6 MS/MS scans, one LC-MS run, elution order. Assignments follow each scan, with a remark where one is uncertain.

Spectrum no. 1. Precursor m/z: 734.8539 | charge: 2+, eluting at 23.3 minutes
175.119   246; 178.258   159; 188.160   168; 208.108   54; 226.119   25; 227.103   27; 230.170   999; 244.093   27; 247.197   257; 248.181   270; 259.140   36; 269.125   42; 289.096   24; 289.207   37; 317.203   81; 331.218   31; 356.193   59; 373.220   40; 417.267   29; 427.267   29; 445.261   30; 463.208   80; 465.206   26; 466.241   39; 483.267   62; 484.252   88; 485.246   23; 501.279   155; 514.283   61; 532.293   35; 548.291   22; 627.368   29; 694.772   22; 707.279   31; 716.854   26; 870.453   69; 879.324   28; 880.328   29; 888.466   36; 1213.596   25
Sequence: [+229.1629]-SQS[+79.9663]LQDQPTR (confidence 99%)
Mods: a TMT 6/10/11-plex tag on the N-terminus and phosphorylation on S3
Chemical formula: C54[13C]4H99N17[15N]O24P
Species: Homo sapiens
Fragment assignments:
175.12	y1
230.17	tag ion
259.14	y2-NH3
289.21	a1
317.20	b1
356.19	y3-NH3
373.22	y3
417.27	a2
445.26	b2
483.27	y4-H2O
484.25	y4-NH3
501.28	y4
514.28	b3-H3PO4
627.37	b4-H3PO4
870.45	b6-H3PO4

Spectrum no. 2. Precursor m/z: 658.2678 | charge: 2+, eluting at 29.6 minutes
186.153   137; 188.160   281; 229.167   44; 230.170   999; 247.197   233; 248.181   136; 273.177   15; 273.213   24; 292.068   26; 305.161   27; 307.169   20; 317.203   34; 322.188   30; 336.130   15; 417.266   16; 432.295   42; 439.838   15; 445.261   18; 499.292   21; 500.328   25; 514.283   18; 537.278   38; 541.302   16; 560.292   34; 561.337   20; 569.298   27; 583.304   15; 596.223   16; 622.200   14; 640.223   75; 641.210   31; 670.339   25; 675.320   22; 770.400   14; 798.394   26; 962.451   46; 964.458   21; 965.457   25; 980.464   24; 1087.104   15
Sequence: [+229.1629]-SQS[+79.9663]S[+79.9663]SQFR (confidence 85%); something unlisted (confidence 15%)
Mods: a TMT 6/10/11-plex tag on the N-terminus, phosphorylation on S3 and phosphorylation on S4
Chemical formula: C45[13C]4H81N14[15N]O23P2
Species: Homo sapiens
Fragment assignments:
230.17	tag ion
305.16	y2-NH3
317.20	b1
322.19	y2
417.27	a2
445.26	b2
514.28	b3-H3PO4
537.28	y4

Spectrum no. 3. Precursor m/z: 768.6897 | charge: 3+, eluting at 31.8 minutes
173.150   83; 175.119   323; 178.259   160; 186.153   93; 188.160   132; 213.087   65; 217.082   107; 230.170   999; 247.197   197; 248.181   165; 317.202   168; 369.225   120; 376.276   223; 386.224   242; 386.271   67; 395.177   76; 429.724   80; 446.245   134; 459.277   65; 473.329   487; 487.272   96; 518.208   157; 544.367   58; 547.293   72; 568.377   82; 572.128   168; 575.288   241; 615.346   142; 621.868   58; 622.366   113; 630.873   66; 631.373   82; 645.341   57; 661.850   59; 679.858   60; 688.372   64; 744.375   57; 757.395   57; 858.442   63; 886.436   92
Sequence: [+229.1629]-SEEIS[+79.9663]ESESEETNAPK[+229.1629] (confidence 65%); [+229.1629]-SEEISESESEET[+79.9663]NAPK[+229.1629] (confidence 15%); [+229.1629]-SEEISES[+79.9663]ESEETNAPK[+229.1629] (confidence 10%); [+229.1629]-SEEISESES[+79.9663]EETNAPK[+229.1629] (confidence 10%)
The fragments leave the site open.
Species: Homo sapiens
Fragment assignments for the first candidate:
230.17	tag ion
317.20	b1
376.28	y1
446.25	b2
473.33	y2
544.37	y3
547.29	a3
575.29	b3
688.37	b4
757.40	b5-H3PO4
886.44	b6-H3PO4

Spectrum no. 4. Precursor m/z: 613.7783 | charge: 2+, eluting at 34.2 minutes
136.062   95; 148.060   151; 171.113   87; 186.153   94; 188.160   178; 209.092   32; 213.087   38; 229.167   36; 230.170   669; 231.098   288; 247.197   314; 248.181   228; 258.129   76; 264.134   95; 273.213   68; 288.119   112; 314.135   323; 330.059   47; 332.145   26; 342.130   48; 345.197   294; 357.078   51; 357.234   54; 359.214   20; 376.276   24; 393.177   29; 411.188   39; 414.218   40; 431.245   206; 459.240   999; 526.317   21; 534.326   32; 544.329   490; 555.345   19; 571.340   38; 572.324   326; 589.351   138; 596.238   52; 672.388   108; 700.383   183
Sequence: [+229.1629]-DNIQPTT[+79.9663]E (confidence 75%); [+229.1629]-DNIQPT[+79.9663]TE (confidence 20%)
The fragments leave the site open.
Species: Homo sapiens
Fragment assignments for the first candidate:
148.06	y1
230.17	tag ion
231.10	y2-H3PO4
332.15	y3-H3PO4
345.20	b1
431.25	a2
459.24	b2
544.33	a3
572.32	b3
672.39	a4
700.38	b4

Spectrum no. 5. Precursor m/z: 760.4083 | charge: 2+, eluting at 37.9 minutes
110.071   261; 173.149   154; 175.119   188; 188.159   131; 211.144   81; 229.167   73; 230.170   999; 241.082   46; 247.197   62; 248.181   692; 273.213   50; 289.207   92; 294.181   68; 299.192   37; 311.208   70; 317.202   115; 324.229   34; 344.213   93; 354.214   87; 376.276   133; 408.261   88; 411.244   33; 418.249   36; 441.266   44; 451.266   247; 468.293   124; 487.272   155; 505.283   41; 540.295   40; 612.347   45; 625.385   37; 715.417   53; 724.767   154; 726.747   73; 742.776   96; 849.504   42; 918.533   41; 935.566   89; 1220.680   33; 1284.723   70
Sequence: [+229.1629]-STS[+79.9663]PIIGSPPVR (confidence 95%)
Mods: a TMT 6/10/11-plex tag on the N-terminus and phosphorylation on S3
Chemical formula: C61[13C]4H112N16[15N]O22P
Species: Homo sapiens
Fragment assignments:
175.12	y1
230.17	tag ion
289.21	a1
294.18	internal PPV
317.20	b1
324.23	internal PII
354.21	y3-NH3
411.24	y8-NH3^2
418.25	b2
451.27	y4-NH3
468.29	y4
487.27	b3-H3PO4
612.35	y6
918.53	y9-NH3
935.57	y9

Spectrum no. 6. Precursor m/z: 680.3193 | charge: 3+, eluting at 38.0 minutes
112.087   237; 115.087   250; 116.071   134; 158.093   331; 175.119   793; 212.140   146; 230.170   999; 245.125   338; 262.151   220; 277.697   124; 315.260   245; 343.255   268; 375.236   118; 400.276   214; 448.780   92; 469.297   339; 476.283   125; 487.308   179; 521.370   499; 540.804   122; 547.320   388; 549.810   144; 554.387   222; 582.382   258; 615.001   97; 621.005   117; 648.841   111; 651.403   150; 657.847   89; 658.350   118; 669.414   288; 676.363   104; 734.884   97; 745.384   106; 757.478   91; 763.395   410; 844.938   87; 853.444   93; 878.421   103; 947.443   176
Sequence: [+229.1629]-LGSLS[+79.9663]ARS[+79.9663]DSEATISR (confidence 80%); [+229.1629]-LGS[+79.9663]LSARS[+79.9663]DSEATISR (confidence 15%)
The fragments leave the site open.
Species: Homo sapiens
Fragment assignments for the first candidate:
112.09	Imm-R-NH3
158.09	y1-NH3
175.12	y1
230.17	tag ion
245.13	y2-NH3
262.15	y2
315.26	a1
343.26	b1
375.24	y3
400.28	b2
448.78	b7-H3PO4^2
469.30	b3-H2O
476.28	y4
487.31	b3
547.32	y5
582.38	b4-H2O
658.35	y6-H2O
669.41	b5-H3PO4
676.36	y6
745.38	y7-H2O
763.40	y7
878.42	y8
947.44	y9-H3PO4

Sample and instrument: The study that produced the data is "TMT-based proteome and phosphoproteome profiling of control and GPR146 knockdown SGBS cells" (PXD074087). The sample was taken from Homo sapiens. Urea lysis, TCEP/chloroacetamide, Lys-C/trypsin digestion, HLB desalting; TiO2 phosphopeptide enrichment; TMT6plex labelling, pooling, high-pH RP fractionation; nLC1000 with 50 cm EasySpray C18, 70 min gradient, Orbitrap Fusion Lumos DDA positive mode, HCD. Experimental condition: strain: SGBS; material: preadipocyte cells; extract: TiO2-enriched phosphopeptides; multiplexed conditions: control and GPR146 knockdown, 3 replicates each. The digestion used trypsin. Data were collected with HCD fragmentation on Orbitrap Fusion Lumos.